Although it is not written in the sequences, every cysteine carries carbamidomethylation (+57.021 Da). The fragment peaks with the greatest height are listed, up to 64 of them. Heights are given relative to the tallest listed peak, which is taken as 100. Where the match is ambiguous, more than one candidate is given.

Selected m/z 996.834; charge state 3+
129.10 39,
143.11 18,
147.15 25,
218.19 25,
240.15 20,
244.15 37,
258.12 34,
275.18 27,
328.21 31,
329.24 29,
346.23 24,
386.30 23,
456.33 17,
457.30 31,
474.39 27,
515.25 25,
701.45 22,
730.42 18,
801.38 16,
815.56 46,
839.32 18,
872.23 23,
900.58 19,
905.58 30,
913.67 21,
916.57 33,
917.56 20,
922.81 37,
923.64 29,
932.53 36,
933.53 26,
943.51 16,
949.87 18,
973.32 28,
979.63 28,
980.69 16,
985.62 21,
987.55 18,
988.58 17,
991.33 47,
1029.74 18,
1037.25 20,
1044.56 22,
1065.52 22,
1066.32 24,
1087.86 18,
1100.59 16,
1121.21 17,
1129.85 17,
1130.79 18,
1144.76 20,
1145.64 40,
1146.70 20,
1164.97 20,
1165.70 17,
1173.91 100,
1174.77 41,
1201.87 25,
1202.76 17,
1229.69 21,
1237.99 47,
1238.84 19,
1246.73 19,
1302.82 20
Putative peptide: AADQEKSEAVDRVTELTTQTNNLQQAK
Confidence: very strong
Could also be: -
PTMs: none | Backbone bonds with an ion: 18 of 26 | Neutral mass: 2987.480 Da | Residues whose order the peaks leave open: A9-L16
Peaks accounted for: y21^2 at 1173.91 | y22^2 at 1237.99 | y7 or b15^2 at 815.56 | y10 at 1145.64 | y1-18 at 129.10 | b17^2 or y16^2 at 922.81 | b3 at 258.12 | y8 at 916.57 | y4-17 at 457.30 | y3-18 at 328.21 | b18^2 or y26^3 at 973.32 | y4 at 474.39 | y2 at 218.19 | b5 at 515.25 | y1 at 147.15 | b22^2 at 1201.87 | y3 at 346.23 | b16^2 at 872.23 | b4 at 386.30 | y6 at 701.45 | y19^2 at 1065.52 | y9 at 1044.56 | b17-18^2 at 913.67 | y11-17 at 1229.69 | y10+i at 1146.70 | b21^2 at 1144.76 | b19^2 at 1037.25 | b3-18 at 240.15 | y8+i at 917.56 | y11 at 1246.73 | b20^2 at 1087.86 | b7 at 730.42 | b23^3 at 839.32 | b2 at 143.11 | y20-18^2 at 1121.21 | y4-18 at 456.33

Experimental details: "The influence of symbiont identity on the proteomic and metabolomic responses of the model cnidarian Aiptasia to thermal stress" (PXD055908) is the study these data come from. The sample material stems from Exaiptasia diaphana. Conditions of this sample: material: host tissue fraction (symbionts removed). Digestion of the proteins employed trypsin. Setup: Orbitrap Fusion Lumos, HCD. Fragments were measured at unit resolution, so match them within 0.5 m/z.